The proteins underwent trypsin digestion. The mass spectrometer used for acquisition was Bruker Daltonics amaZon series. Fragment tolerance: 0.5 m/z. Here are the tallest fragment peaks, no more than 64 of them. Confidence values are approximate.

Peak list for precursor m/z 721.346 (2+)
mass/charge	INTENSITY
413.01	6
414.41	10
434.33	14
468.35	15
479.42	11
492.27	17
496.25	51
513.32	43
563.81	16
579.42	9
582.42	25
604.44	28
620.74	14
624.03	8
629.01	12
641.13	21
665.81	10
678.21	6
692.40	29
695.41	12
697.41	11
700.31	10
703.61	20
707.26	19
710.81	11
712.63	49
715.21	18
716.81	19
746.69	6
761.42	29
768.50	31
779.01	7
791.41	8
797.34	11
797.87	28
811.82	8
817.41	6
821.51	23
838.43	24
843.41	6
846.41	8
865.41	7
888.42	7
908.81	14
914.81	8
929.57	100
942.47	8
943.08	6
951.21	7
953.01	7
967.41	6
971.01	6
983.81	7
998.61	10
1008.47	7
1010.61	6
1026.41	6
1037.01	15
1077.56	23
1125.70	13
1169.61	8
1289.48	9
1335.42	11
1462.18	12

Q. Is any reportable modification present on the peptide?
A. Yes, namely carbamidomethylation on C11.

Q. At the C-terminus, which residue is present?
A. Arginine (R).

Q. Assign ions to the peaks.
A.
ion	m/z
y3	434.33
y5	604.44
y8	929.57
y10	1125.70
y12++	678.21
b5	513.32
b8	838.43
b10	1008.47
y9-H2O	1010.61
b5-NH3	496.25
b8-NH3	821.51
a7	695.41
prec-H2O++	712.63

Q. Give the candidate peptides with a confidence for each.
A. SDNPVPIDGLC[Carbamidomethyl]VR (secure, 99%)

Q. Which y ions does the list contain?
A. y3, y5, y8, y10 and y12.

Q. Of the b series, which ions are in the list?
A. b5, b8 and b10.

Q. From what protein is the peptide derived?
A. Aspartate-semialdehyde dehydrogenase (asd, A0A975BGJ0), residues 256 to 268.

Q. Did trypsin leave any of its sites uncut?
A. There are none.